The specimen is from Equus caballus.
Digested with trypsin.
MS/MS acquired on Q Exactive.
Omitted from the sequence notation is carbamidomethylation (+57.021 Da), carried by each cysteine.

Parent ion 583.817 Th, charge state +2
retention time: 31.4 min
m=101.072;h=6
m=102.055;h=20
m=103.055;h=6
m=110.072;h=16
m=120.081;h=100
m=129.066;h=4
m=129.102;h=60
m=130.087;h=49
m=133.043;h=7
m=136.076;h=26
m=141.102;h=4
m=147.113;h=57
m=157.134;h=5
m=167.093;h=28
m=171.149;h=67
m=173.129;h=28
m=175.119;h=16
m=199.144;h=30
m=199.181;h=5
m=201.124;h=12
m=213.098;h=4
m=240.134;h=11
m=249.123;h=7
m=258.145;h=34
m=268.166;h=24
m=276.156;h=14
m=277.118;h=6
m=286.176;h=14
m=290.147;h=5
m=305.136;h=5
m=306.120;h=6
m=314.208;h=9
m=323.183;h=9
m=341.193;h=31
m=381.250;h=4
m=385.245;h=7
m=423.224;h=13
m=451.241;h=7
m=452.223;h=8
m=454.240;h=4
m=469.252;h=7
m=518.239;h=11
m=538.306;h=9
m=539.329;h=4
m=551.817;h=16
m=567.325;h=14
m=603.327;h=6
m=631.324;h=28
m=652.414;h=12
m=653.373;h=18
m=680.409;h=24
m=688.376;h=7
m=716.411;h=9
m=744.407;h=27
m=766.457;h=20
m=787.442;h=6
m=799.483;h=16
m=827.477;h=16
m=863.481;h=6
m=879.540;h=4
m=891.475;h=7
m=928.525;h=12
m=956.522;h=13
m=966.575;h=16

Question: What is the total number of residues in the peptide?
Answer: 9 amino acid residues.

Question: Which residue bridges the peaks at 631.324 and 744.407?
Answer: The interval measures 113.083 and matches leucine or isoleucine (L/I), residue mass 113.084.

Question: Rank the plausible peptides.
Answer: {"M(+15.99)RDVILFEK": "99%"}

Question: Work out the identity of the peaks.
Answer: 102.055: Imm-E, 120.081: Imm-F, 129.102: y1-H2O+, 130.087: y1-NH3+, 147.113: y1+, 258.145: y2-H2O+, 276.156: y2+, 423.224: y3+, 454.240: b4-CH4SO+, 518.239: b4+, 551.817: precursor-CH4SO++, 567.325: b5-CH4SO+, 603.327: a5+, 631.324: b5+, 680.409: b6-CH4SO+, 716.411: a6+, 744.407: b6+, 827.477: b7-CH4SO+, 863.481: y7+, 891.475: b7+, 956.522: b8-CH4SO+

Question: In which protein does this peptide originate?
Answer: Plasminogen (PLG, A0A9L0SQ87), residues 155 to 163.

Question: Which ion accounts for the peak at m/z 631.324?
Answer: m/z 631.324 is assigned as b5+, that is, the first 5 residues (MRDVI), charge 1+.

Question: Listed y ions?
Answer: y1, y2, y3 and y7.

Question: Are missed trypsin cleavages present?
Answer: 1 missed, following R2.